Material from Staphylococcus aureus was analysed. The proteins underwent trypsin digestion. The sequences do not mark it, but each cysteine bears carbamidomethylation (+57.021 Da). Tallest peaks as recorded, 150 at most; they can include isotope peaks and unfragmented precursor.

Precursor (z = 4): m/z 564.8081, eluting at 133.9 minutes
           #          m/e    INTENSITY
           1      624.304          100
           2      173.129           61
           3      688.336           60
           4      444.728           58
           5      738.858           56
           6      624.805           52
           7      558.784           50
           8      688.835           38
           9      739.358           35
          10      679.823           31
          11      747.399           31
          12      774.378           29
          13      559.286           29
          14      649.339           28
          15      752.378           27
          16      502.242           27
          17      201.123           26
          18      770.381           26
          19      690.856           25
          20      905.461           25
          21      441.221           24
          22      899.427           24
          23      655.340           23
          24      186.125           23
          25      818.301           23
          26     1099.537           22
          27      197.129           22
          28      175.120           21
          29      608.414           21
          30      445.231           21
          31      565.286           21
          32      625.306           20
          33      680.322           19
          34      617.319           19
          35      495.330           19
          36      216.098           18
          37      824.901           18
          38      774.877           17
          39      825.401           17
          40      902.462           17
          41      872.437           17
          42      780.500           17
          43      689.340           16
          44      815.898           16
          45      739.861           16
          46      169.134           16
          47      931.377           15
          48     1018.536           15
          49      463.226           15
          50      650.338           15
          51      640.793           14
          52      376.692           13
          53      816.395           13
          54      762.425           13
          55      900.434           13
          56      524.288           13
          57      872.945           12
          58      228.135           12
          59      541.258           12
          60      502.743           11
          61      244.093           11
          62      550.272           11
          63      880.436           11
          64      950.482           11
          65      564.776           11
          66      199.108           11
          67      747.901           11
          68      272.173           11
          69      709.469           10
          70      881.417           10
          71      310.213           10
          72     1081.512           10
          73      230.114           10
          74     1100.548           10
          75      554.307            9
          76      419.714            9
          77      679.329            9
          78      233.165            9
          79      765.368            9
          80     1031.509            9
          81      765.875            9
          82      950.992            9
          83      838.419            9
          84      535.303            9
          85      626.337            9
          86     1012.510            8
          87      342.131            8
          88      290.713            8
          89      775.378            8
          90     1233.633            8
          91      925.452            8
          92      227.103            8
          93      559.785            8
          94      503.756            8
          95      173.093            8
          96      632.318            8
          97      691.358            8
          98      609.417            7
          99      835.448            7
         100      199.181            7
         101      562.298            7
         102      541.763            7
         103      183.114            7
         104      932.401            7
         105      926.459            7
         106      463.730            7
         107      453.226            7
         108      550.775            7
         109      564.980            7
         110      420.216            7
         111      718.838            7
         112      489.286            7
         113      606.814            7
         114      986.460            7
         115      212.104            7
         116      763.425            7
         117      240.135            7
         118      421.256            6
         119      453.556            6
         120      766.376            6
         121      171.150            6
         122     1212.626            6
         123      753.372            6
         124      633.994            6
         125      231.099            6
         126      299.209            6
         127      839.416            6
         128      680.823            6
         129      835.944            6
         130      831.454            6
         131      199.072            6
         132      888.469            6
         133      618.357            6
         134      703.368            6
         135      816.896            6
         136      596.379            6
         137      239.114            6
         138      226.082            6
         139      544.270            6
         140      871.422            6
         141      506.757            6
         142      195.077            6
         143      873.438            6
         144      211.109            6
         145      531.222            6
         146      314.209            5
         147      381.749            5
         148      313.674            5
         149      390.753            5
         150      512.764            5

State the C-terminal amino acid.
Arginine (R)

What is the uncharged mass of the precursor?
Mass (neutral) 2255.203 Da, computed as (m/z − 1.00728) × 4.

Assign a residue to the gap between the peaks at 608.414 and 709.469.
A gap of 101.055 fits threonine (T), residue mass 101.048.

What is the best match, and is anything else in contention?
#1 LGKPVITATQMLDSMQRNPR (confidence 0.90)

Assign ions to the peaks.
{"175.120": "y1", "272.173": "y2", "299.209": "b3", "310.213": "PVI internal", "314.209": "VIT internal", "381.749": "b8-H2O^2", "390.753": "b8^2", "444.728": "y7^2", "445.231": "y7^2+i", "495.330": "b5", "502.242": "y8^2", "502.743": "y8^2+i", "550.272": "y14^3", "558.784": "y9^2", "559.286": "y9^2+i", "559.785": "y9^2+2i", "608.414": "b6", "609.417": "b6+i", "624.304": "y10^2", "624.805": "y10^2+i", "625.306": "y10^2+2i", "679.329": "y11-H2O^2", "679.823": "y11-NH3^2", "680.322": "y11-NH3^2+i", "680.823": "y11-NH3^2+2i", "688.336": "y11^2", "688.835": "y11^2+i", "689.340": "y11^2+2i", "709.469": "b7", "738.858": "y12^2", "739.358": "y12^2+i", "739.861": "y12^2+2i", "765.368": "y13-H2O^2", "765.875": "y13-H2O^2+i", "766.376": "y13-H2O^2+2i", "774.378": "y13^2", "774.877": "y13^2+i", "775.378": "y13^2+2i", "780.500": "b8", "815.898": "y14-H2O^2", "816.395": "y14-H2O^2+i", "816.896": "y14-H2O^2+2i", "824.901": "y14^2", "825.401": "y14^2+i", "871.422": "y7-NH3", "872.437": "y15-H2O^2", "872.945": "y15-H2O^2+i", "873.438": "y15-H2O^2+2i", "986.460": "y8-NH3", "1099.537": "y9-NH3", "1100.548": "y9-NH3+i"}
Probable co-eluting peptide: INETESEKLLSLEDTLHER (4+, m/z 564.79): b2 228.135, y3 441.221, y4 554.307, y6 770.381, y7 899.427, y8 1012.510, y10 1212.626